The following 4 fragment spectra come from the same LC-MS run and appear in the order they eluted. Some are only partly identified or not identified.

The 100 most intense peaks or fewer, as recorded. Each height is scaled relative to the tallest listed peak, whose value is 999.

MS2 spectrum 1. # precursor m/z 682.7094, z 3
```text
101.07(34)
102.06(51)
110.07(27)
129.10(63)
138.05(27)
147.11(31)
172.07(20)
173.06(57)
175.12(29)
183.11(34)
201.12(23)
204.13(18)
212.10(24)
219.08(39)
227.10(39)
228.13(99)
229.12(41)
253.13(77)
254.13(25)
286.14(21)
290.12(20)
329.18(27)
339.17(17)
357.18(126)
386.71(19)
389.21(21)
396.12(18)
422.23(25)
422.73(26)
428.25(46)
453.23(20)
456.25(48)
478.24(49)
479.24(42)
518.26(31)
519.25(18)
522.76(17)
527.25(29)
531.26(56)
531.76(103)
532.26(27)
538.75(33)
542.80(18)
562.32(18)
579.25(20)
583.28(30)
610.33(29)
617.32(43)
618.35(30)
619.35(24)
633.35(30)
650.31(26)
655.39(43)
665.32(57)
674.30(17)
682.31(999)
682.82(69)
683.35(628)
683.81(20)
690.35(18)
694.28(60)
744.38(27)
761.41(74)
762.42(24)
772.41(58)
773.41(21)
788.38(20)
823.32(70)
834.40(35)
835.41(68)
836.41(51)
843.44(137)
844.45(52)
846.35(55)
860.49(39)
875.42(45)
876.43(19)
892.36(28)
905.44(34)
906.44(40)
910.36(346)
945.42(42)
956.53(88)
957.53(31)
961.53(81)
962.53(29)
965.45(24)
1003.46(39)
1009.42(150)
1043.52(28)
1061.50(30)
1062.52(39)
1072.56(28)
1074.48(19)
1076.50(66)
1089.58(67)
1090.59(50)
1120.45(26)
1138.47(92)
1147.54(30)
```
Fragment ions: 147.11 [y1 +K]; 562.32 [y5]; 633.35 [y6 +A]; 761.41 [y7 +Q]; 860.49 [y8 +V]; 961.53 [y9 +T]; 1089.58 [y10 +Q]; 772.41 [b7]; 386.71 [b7++]; 843.44 [b8 +A]; 422.23 [b8++]; 956.53 [b9 +I]; 542.80 [b10++ +Q]; 129.10 [y1-H2O]; 744.38 [y7-NH3]; 1072.56 [y10-NH3]; 175.12 [b3-H2O++]; 101.07 [Q immonium]; 422.73 [b8++ isotope]; 762.42 [y7 isotope]; 844.45 [b8 isotope]; 957.53 [b9 isotope]; 962.53 [y9 isotope]; 1090.59 [y10 isotope]
Candidates, best first:
- RPIYAGNAIQTVQATDAKK at M+1 (high, 99%)
Modified residues: none | Chemical formula: C89H149N27O28

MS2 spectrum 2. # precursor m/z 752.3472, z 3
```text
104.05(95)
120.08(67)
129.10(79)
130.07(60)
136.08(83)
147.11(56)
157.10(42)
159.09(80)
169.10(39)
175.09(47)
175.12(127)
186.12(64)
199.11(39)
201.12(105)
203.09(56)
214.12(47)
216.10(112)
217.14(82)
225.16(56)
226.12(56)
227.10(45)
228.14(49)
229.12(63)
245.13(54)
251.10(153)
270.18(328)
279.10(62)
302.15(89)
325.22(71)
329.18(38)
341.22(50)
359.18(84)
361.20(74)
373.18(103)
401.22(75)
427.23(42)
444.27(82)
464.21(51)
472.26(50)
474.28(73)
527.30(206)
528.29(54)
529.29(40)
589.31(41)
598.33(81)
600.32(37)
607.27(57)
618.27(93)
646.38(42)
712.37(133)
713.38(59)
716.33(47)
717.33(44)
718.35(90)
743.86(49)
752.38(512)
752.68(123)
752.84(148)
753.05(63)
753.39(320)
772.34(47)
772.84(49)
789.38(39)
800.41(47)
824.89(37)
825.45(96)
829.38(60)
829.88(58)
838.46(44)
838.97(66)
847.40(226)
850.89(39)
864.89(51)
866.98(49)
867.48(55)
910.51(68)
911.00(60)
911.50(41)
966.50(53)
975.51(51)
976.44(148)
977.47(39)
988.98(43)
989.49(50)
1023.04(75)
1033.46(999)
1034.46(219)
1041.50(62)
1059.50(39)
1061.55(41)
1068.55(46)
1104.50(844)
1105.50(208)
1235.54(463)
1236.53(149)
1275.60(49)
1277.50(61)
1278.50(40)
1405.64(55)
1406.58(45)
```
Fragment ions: 175.12 [y1 +R]; 527.30 [y5]; 598.33 [y6 +A]; 712.37 [y7 +N]; 825.45 [y8 +L]; 1068.55 [y10 +GW]; 824.89 [y15++]; 988.98 [y18++ +TNL]; 279.10 [b2 +DY]; 607.27 [b5 +TNL]; 772.34 [b13++]; 829.38 [b14++ +N]; 864.89 [b15++ +A]; 251.10 [a2]; 136.08 [Y immonium]; 159.09 [W immonium]; 713.38 [y7 isotope]; 772.84 [b13++ isotope]; 829.88 [b14++ isotope]; 989.49 [y18++ isotope]
Candidates, best first:
- DYTNLVAEKDGWLNAPPGTR with a calcium ion in place of two protons (+37.947 Da); the site is not settled (low, 40%)

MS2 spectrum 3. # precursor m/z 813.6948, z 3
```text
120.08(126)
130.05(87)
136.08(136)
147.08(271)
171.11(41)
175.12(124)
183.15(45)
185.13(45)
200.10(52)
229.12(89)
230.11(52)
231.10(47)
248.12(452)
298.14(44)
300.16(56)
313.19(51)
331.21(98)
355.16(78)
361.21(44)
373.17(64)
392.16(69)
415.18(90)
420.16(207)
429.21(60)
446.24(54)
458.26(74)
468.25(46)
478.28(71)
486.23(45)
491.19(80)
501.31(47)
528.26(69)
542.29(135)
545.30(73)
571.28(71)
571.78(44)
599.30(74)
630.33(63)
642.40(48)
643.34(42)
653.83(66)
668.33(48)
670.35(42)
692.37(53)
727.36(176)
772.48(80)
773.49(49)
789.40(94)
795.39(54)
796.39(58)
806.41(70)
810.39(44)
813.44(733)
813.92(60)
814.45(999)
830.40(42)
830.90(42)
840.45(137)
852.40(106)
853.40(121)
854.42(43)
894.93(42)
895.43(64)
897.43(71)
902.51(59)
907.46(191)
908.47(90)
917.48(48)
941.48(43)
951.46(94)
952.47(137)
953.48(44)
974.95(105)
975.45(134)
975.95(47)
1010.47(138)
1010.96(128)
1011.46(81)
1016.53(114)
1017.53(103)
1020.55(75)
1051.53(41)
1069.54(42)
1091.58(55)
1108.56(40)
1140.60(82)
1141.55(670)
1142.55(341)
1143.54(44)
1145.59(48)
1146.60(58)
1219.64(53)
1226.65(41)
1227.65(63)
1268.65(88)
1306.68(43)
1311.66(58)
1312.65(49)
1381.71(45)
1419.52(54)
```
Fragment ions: 175.12 [y1 +R]; 331.21 [y3 +GV]; 446.24 [y4 +D]; 545.30 [y5 +V]; 692.37 [y6 +F]; 806.41 [y7 +N]; 907.46 [y8 +T]; 1020.55 [y9 +I]; 1091.58 [y10 +A]; 1219.64 [y11 +Q]; 830.40 [y15++]; 894.93 [y16++ +E]; 974.95 [y17++ +C[+57.0215]]; 1010.47 [y18++ +A]; 420.16 [b3 +C[+39.9949]YI]; 491.19 [b4 +A]; 1419.52 [b12]; 429.21 [y4-NH3]; 392.16 [a3]; 313.19 [int QAI]; 120.08 [F immonium]; 136.08 [Y immonium]; 830.90 [y15++ isotope]; 895.43 [y16++ isotope]; 908.47 [y8 isotope]; 975.45 [y17++ isotope]; 975.95 [y17++ 2nd isotope]; 1010.96 [y18++ isotope]; 1011.46 [y18++ 2nd isotope]
Candidates, best first:
- C[+39.9949]YIAC[+57.0215]EDTSHQAITNFVDGVR (medium, 70%)

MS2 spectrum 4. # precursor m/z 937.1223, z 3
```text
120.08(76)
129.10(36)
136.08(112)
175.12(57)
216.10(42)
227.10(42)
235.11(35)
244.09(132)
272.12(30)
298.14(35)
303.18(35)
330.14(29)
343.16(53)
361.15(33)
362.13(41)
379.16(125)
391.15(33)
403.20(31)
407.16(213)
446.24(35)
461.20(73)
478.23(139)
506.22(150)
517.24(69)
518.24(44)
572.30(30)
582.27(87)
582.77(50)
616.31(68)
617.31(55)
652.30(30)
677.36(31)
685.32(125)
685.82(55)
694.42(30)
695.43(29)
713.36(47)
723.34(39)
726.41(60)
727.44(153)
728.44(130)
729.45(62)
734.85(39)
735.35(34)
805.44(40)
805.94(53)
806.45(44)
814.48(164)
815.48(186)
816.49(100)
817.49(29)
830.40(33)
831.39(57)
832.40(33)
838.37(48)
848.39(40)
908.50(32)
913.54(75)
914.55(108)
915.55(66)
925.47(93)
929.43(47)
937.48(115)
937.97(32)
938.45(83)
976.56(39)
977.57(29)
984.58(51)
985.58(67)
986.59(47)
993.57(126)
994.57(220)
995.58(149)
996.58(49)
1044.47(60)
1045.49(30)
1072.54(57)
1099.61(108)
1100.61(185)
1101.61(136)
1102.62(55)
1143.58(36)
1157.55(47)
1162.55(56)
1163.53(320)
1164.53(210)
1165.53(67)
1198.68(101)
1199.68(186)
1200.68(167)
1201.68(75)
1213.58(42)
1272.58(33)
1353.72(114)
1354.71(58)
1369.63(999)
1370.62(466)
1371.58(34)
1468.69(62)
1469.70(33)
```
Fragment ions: 175.12 [y1 +R]; 303.18 [y3 +AG]; 652.30 [y6 +AYD]; 723.34 [y7 +A]; 838.37 [y8 +N[+0.9840]]; 1163.53 [y11 +PEV]; 582.27 [y11++]; 216.10 [b2 +TN]; 330.14 [b3 +N]; 848.39 [b7]; 1143.58 [b10 +PVV]; 120.08 [F immonium]; 136.08 [Y immonium]; 582.77 [y11++ isotope]; 1164.53 [y11 isotope]; 1165.53 [y11 2nd isotope]
Candidates, best first:
- TNNLQYNPVVFENLPEVN[+0.9840]AAYDAGR (high, 99%)
Modified residues: deamidation on N18 | Chemical formula: C124H185N33O42 | Precursor mass error: +3.4 ppm

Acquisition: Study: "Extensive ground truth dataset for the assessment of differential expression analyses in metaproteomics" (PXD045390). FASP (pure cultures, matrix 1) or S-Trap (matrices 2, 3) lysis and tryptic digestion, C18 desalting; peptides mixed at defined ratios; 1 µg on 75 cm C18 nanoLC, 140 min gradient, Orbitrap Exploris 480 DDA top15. The sample was digested using trypsin. MS instrument: Orbitrap Exploris 480 | fragmentation: HCD.